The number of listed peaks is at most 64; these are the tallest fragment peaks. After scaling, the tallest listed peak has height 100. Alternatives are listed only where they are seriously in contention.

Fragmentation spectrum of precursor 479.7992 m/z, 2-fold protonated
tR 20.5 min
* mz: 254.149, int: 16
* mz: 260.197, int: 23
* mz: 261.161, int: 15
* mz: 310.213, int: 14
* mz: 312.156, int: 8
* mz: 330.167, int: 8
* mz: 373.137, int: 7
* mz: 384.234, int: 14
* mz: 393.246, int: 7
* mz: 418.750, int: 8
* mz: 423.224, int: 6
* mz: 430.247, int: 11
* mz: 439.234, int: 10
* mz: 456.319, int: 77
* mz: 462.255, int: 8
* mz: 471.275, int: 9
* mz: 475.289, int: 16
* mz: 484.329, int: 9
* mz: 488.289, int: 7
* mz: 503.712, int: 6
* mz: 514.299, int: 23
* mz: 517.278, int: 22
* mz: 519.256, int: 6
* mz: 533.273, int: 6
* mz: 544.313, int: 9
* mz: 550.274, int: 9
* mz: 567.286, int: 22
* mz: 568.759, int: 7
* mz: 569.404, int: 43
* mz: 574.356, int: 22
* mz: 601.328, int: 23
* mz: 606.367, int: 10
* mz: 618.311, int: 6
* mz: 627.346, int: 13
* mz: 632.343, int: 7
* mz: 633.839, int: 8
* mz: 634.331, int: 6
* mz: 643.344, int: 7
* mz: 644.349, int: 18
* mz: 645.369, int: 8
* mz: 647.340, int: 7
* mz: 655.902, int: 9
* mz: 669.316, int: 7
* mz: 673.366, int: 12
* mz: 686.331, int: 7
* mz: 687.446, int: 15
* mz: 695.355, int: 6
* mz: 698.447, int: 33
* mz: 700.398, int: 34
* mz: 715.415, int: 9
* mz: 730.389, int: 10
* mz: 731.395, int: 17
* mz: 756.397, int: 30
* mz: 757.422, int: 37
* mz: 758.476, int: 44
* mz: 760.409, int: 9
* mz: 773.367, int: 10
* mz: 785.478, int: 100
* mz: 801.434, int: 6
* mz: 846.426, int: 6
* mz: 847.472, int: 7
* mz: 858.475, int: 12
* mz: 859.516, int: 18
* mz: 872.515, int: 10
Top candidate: VTALVGAISK - high, 90%
Bond coverage: 5 of 9
Source protein: Uncharacterized protein (MXAN_7052, Q1CWQ8)
Fragment matches:
b3-H2O	254.15
y5	475.29
y6	574.36
y7	687.45
y8	758.48
y9	859.52

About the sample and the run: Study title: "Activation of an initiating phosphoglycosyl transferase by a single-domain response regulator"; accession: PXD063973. In terms of species, the sample is from Myxococcus xanthus DK 1622. Sample details: strain: DK1622 background; material: cells. Enzyme: trypsin. The peptide ions were fragmented by HCD; the mass spectrometer was Orbitrap Exploris 480.